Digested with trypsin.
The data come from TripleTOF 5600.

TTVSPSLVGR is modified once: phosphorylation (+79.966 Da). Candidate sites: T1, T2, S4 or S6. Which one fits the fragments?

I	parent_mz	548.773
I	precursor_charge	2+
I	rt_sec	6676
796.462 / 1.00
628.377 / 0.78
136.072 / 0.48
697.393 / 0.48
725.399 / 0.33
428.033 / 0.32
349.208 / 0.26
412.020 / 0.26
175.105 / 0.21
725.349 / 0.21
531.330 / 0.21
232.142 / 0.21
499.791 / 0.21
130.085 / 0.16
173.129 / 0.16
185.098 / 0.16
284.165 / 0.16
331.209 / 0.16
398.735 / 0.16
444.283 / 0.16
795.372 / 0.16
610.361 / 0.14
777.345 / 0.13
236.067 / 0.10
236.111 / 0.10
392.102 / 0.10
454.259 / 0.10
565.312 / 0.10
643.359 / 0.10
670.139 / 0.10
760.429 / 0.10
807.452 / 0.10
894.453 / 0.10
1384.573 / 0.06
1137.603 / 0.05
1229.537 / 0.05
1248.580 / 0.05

The observation of y7 at 795.372 and y8 at 894.453 is consistent with S4 and inconsistent with T2. y5 at 531.330 and y6 at 628.377: consistent with S4, not with S6. The modification must be on S4, not on T1, to fit y7 at 795.372 and y8 at 894.453. S4 carries the modification: TTVS[Phospho]PSLVGR.

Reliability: firm, 99%
Peak labels: 232.142 = y2, 331.209 = y3, 531.330 = y5, 628.377 = y6, 795.372 = y7, 894.453 = y8, 610.361 = y6-H2O, 697.393 = y7-H3PO4, 349.208 = y7-H3PO4(2+), 796.462 = y8-H3PO4, 398.735 = y8-H3PO4(2+), 284.165 = b3-H2O, 175.105 = a2, 499.791 = precursor-H3PO4(2+)